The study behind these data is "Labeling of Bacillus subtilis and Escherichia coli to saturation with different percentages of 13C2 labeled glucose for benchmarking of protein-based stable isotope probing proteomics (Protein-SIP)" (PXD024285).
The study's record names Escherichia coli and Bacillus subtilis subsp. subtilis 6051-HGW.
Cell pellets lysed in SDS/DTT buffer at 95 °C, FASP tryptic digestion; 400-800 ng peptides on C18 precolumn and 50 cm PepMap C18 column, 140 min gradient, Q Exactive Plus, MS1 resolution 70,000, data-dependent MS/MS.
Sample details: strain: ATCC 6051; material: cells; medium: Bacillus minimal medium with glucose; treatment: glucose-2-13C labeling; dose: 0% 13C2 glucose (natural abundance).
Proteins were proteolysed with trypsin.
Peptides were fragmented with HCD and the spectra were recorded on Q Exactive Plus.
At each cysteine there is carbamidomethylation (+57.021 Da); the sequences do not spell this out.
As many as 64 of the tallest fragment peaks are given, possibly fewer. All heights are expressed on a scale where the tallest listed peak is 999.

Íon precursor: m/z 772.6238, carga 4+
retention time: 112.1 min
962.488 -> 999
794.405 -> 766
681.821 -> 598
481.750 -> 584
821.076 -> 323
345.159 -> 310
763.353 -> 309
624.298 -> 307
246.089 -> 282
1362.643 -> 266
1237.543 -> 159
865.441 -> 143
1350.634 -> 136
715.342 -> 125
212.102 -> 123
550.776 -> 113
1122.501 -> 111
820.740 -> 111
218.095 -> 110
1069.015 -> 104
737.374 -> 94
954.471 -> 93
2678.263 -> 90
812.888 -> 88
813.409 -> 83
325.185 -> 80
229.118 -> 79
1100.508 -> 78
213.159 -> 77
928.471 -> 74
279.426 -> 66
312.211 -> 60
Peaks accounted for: 213.159 is int(VI), 218.095 is a2, 229.118 is int(ID), 246.089 is b2, 345.159 is b3, 481.750 is y9 2+, 550.776 is b9 2+, 624.298 is y5, 681.821 is b11 2+, 715.342 is b6, 737.374 is y6, 763.353 is b12 2+, 794.405 is y7, 812.888 is b13 2+, 865.441 is y8, 954.471 is b8-NH3, 962.488 is y9, 1237.543 is y11, 1350.634 is y12, 1362.643 is b11
Best candidate: NMVQELKQEFDYVIIDCPAGIEQGYK
Conf.: 99%
Alternative assignments: nothing close
PTMs: only the fixed ones; Chemical formula: C137H211N33O44S2; Error: -2.2 ppm; Matched intensity: 81%; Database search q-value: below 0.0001; Protein match: Septum site-determining protein MinD (minD, Q01464); Position in protein: 105-130; Residues whose order the peaks leave open: N1-M2, Q4-L6, K7-E9, F10-D11, D16-C17, E22-K26